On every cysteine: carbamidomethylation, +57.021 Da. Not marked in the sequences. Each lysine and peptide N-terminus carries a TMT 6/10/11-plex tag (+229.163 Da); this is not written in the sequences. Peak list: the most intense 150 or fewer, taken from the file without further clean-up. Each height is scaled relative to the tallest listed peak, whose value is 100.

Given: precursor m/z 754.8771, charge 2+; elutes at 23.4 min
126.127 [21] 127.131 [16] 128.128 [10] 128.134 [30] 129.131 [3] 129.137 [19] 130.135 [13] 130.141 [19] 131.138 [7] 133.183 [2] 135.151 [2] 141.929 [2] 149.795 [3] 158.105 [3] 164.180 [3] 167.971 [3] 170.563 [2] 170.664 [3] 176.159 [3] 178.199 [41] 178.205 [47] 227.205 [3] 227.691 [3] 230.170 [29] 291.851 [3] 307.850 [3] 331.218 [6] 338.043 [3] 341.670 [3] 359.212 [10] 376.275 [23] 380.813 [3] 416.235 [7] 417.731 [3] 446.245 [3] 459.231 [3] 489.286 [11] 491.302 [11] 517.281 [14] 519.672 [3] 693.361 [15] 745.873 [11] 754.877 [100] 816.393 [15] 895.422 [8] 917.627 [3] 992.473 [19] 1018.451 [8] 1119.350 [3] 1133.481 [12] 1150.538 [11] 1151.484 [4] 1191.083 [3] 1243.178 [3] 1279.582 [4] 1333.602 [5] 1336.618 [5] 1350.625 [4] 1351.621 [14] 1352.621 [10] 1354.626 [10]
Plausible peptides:
1. EGTPSDSDDK: 99%
Modifications: only the fixed ones
Calculated mass: 1507.7408 Da
Mass error: -0.7 ppm
Matched intensity: 68%
Bonds covered: 7 of 9
From protein: Chloride channel protein 2 (Clcn2, Q9R0A1)
Residues: 897-906
Protein's organism: Mus musculus
Observed mass: 1507.740 Da
Identified fragments: 126.127 [reporter], 127.131 [reporter], 128.128 [reporter], 128.134 [reporter], 129.131 [reporter], 129.137 [reporter], 130.135 [reporter], 130.141 [reporter], 131.138 [reporter], 230.170 [whole tag], 331.218 [a1], 359.212 [b1], 376.275 [y1], 416.235 [b2], 489.286 [a3], 491.302 [y2], 517.281 [b3], 693.361 [y4], 745.873 [parent-H2O^2+], 754.877 [parent^2+], 816.393 [b6], 895.422 [y6], 992.473 [y7], 1018.451 [b8], 1133.481 [b9], 1150.538 [y9]

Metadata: organism=Mus musculus. Sample conditions: run type: fraction series; material: liver; genotype: Hlcs floxed; time: 24 h fasted; tmt mix: eGFP-injected control and iCre-injected Hlcs liver knockout; fraction: 13. Enzyme: trypsin. The peptide ions were fragmented by HCD; the mass spectrometer was Orbitrap Fusion Lumos.